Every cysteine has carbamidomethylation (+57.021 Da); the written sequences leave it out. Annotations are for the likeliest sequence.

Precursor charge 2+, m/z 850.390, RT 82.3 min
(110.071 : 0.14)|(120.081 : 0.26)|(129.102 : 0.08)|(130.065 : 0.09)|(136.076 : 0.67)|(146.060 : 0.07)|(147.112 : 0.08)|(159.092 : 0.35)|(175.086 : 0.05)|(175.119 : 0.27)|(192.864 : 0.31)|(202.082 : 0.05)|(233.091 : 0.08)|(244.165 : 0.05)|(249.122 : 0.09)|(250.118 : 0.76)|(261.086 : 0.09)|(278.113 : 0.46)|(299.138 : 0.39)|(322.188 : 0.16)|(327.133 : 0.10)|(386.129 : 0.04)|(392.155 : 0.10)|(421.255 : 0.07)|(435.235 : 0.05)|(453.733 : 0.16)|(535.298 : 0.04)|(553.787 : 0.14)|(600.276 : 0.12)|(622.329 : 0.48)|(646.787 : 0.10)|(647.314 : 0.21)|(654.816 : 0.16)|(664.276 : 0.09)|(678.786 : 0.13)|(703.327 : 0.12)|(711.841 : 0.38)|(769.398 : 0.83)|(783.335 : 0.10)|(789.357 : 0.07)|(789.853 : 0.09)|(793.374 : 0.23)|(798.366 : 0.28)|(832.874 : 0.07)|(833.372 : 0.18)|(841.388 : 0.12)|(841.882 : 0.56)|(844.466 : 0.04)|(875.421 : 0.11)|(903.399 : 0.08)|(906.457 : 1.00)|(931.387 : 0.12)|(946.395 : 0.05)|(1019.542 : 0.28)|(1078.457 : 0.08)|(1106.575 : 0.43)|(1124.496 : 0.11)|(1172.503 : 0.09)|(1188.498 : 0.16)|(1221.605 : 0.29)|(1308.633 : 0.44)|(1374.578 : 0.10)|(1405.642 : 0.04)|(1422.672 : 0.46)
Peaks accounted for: 175.119 -> y_1, 322.188 -> y_2, 421.255 -> y_3, 535.298 -> y_4, 622.329 -> y_5, 769.398 -> y_6, 906.457 -> y_7, 453.733 -> y_7++, 1019.542 -> y_8, 1106.575 -> y_9, 553.787 -> y_9++, 1221.605 -> y_10, 1308.633 -> y_11, 654.816 -> y_11++, 1422.672 -> y_12, 711.841 -> y_12++, 793.374 -> y_13++, 278.113 -> b_2, 392.155 -> b_3, 931.387 -> b_8, 1078.457 -> b_9, 1405.642 -> y_12-NH3, 703.327 -> y_12-NH3++, 261.086 -> b_2-NH3, 250.118 -> a_2, 903.399 -> a_8, 841.388 -> parent-H2O++, 841.882 -> parent-NH3++, 202.082 -> int. NS, 110.071 -> immonium H, 120.081 -> immonium F, 136.076 -> immonium Y
First choice: NYNSDSLHFSNVFR, firm, 99%
Modified residues: none
Formula: C75H106N22O24
Matched intensity: 71%
From protein: Apolipoprotein B-100 (APOB, P04114)
Position in protein: 1884-1897
Measured neutral mass: 1698.765 Da
Residues the ladder does not order: none

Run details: Taxon: Homo sapiens. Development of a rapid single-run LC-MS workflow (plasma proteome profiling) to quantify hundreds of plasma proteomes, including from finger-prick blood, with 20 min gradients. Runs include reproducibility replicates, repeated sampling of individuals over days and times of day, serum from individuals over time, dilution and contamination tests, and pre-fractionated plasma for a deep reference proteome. The data were collected using HCD fragmentation.